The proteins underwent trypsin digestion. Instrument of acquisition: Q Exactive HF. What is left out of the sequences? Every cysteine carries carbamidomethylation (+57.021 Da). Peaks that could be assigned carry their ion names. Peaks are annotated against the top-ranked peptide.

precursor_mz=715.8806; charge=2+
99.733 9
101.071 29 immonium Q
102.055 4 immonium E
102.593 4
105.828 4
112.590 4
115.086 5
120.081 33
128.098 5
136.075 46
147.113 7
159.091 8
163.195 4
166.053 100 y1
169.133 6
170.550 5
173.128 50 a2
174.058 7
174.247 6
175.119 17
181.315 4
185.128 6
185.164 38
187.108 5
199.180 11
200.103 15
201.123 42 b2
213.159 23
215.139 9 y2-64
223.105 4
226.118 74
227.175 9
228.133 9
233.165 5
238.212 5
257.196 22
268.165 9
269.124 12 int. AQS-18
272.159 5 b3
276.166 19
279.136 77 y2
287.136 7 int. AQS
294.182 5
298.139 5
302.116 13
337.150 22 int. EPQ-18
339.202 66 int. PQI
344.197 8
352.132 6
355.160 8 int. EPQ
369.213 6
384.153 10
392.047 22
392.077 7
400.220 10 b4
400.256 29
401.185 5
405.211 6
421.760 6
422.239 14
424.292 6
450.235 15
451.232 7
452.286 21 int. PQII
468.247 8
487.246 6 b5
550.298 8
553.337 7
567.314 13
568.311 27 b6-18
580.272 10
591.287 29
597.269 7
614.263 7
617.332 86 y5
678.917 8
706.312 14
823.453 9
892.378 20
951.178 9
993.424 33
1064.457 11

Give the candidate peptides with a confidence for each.
1. SIAQSVVEPQIIM(ox), secure
Likely co-fragmented peptide: IVYYGMVQQATGEDWETR (3+), giving 175.12 [y1]; 213.16 [b2]; 276.17 [y2]; 405.21 [y3]; 591.29 [y4]; 706.31 [y5]; 892.38 [y7]; 993.42 [y8]; 1064.46 [y9]